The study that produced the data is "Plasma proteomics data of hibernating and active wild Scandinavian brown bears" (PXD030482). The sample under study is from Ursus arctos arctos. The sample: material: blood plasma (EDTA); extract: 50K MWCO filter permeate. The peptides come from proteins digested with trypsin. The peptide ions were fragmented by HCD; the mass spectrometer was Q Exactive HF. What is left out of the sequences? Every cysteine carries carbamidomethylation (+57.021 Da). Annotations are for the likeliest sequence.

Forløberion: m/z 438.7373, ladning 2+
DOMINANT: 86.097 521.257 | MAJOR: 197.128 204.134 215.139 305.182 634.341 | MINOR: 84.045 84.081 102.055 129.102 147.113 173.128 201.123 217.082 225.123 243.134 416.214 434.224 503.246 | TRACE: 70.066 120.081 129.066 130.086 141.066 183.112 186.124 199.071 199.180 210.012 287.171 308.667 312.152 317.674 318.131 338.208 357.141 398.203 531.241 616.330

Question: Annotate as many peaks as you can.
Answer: 147.113 (y1 +K), 204.134 (y2 +G), 305.182 (y3 +T), 434.224 (y4 +E), 521.257 (y5 +S), 634.341 (y6 +L), 317.674 (y6^2), 243.134 (b2 +EL), 129.102 (y1-H2O), 130.086 (y1-NH3), 186.124 (y2-H2O), 287.171 (y3-H2O), 416.214 (y4-H2O), 503.246 (y5-H2O), 616.330 (y6-H2O), 308.667 (y6-H2O^2), 225.123 (b2-H2O), 338.208 (b3-H2O), 102.055 (a1), 215.139 (a2), 173.128 (int. LS-CO), 183.112 (int. LS-H2O), 199.071 (int. SE-H2O), 201.123 (int. LS), 217.082 (int. SE), 318.131 (int. SET), 84.045 (immonium E-H2O), 84.081 (immonium K-NH3), 86.097 (immonium L/I)

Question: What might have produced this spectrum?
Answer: ELLSETGK (prob. 0.99)

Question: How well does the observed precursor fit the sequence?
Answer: Calculation gives m/z 438.7373, hence an error of 0.0 ppm.

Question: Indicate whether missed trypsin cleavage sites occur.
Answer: No missed cleavages.

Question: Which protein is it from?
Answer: Complement C3 (C3, A0A452SFT3, Ursus americanus), residues 118 to 125 (not unique: other genes encoding it, 1).